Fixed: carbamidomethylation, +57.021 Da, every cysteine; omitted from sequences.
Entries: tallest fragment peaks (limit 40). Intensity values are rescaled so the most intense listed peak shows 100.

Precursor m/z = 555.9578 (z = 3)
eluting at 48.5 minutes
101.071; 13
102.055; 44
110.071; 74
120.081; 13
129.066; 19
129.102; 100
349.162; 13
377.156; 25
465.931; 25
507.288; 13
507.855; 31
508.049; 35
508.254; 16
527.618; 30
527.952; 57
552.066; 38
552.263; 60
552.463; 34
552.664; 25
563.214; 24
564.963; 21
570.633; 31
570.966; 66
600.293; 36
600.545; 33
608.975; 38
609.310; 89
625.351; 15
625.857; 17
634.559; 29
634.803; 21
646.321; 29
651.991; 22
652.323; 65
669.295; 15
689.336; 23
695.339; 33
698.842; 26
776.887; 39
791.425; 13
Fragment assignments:
y12^2	698.842
y14^2 +GV	776.887
y1-H2O	129.102
E immonium	102.055
Rank 1: LGVTMKSEEKDLMGK
How sure: tentative, 60%
Precursor neutral mass: 1664.852 Da

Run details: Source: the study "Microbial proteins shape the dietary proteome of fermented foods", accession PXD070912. Sample details: material: tempeh; extract: SDS lysate, S-Trap tryptic peptides. The protein sample was treated with trypsin for digestion. Which instrument and fragmentation? Orbitrap Exploris 480 and HCD.